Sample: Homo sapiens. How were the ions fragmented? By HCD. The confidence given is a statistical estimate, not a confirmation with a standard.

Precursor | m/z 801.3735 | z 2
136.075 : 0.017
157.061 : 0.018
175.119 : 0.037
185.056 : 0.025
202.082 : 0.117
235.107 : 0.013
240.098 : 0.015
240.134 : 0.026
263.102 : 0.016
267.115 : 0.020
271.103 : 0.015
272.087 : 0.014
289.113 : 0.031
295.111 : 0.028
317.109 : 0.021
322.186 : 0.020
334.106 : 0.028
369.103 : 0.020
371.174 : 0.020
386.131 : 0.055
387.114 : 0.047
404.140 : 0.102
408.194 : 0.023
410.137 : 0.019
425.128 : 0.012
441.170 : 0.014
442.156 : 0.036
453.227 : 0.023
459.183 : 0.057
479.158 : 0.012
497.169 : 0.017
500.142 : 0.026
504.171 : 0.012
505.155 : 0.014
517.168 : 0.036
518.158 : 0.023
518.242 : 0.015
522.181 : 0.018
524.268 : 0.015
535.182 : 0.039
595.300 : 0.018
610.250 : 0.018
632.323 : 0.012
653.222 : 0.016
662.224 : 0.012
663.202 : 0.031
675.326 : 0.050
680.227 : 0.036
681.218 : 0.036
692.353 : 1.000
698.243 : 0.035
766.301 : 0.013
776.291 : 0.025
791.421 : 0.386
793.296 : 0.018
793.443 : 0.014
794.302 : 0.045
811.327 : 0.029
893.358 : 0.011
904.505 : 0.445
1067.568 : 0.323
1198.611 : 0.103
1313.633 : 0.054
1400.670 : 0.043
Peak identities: Y immonium at 136.075 | y1 at 175.119 | b2-17 at 185.056 | b2 at 202.082 | int. PAA at 240.134 | int. MY-28 at 267.115 | b3-18 at 271.103 | b3-17 at 272.087 | b3 at 289.113 | int. MY at 295.111 | int. NSD at 317.109 | y2 at 322.186 | int. SDM at 334.106 | int. PAAM at 371.174 | b4-18 at 386.131 | b4-17 at 387.114 | b4 at 404.140 | int. MYL at 408.194 | int. DMY at 410.137 | y3 at 453.227 | int. SDMY at 497.169 | b5-18 at 517.168 | b5-17 at 518.158 | int. PAAMF at 518.242 | y4 at 524.268 | b5 at 535.182 | y5 at 595.300 | y6-17 at 675.326 | b6-18 at 680.227 | b6-17 at 681.218 | y6 at 692.353 | b6 at 698.243 | y7 at 791.421 | b7-17 at 794.302 | b7 at 811.327 | y8 at 904.505 | y9 at 1067.568 | y10 at 1198.611 | y11 at 1313.633 | y12 at 1400.670
Peptide: SNSDMYLVPAAMFR
ID confidence: confident, 99%
Other contenders: none
Mods: none
Precursor error: -3.3 ppm
Explained intensity: 88%
Bond coverage: 12 of 13